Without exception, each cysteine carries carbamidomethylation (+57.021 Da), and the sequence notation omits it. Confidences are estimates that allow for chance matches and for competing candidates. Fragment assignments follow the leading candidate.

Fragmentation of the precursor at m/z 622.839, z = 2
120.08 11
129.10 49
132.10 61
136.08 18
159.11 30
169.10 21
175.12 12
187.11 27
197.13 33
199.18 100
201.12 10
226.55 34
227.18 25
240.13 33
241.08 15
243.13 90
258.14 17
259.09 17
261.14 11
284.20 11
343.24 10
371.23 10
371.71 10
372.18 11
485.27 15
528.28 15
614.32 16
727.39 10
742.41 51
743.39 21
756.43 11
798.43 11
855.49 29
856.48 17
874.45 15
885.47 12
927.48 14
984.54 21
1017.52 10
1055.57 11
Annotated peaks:
y1	132.10
a2	159.11
b2-H2O	169.10
b2	187.11
b3-H2O	240.13
EE-H2O internal	241.08
y2-H2O	243.13
b3	258.14
EE internal	259.09
y2	261.14
a4	343.24
b4	371.23
b7^2	371.71
y3-H2O	372.18
y8-H2O^2	485.27
b7	742.41
b8	855.49
y7	874.45
b9	984.54
ID: VSALKQDIEEL
Confidence: 99%
Molecular formula: C54H93N13O20
Matched intensity: 52%
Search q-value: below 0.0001
Source protein: S-layer protein (Ferpe_1923, H9UEM9)
Residues: 85-95
Taxon: Fervidobacterium pennivorans
Cleavage: one end was not made by the enzyme
Order taken from the database: V1-S2, K5-D7

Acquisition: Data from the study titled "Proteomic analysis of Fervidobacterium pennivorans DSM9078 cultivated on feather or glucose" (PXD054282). The sample under study is from Fervidobacterium pennivorans DSM 9078. Sample details: strain: DSM 9078; genome: CP003260. Proteins were proteolysed with trypsin. The mass spectrometer was Orbitrap Exploris 480.